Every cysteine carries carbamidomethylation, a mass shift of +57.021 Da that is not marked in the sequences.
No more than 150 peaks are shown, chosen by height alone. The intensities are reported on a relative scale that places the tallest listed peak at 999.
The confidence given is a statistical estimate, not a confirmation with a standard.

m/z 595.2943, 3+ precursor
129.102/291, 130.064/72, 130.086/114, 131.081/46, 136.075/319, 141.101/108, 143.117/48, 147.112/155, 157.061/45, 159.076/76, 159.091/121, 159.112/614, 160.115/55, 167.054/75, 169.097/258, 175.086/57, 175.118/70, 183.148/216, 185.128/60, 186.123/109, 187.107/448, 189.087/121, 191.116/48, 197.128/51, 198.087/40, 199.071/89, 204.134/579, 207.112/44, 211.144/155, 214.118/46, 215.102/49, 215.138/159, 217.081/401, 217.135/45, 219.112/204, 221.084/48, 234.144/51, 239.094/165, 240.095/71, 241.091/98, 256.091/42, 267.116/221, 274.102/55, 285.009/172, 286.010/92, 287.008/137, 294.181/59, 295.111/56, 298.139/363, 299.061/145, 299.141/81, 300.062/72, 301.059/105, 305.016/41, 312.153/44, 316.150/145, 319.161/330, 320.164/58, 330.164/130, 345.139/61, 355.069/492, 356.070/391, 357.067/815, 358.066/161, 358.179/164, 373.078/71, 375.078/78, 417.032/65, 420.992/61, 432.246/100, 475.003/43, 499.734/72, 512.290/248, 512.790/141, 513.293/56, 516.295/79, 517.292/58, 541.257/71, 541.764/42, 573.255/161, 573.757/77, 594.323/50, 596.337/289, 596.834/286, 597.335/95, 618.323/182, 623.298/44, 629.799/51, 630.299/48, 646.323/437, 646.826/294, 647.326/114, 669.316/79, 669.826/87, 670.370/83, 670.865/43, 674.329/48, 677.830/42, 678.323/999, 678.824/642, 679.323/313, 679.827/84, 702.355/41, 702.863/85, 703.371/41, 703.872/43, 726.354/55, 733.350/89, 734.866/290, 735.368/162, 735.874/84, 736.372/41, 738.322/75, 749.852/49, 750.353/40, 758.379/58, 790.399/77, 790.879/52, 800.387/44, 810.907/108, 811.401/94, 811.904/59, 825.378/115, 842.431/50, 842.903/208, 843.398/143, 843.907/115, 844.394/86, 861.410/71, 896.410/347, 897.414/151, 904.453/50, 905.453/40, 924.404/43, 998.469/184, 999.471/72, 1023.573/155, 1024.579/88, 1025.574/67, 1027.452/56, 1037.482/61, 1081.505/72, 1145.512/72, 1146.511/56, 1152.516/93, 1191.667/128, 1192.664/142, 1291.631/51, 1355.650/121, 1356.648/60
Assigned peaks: no ion series assigned
Proposed peptide: unknown
Observed mass: 1782.861 Da

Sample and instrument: Taxonomy: Homo sapiens. Instrument | Q Exactive.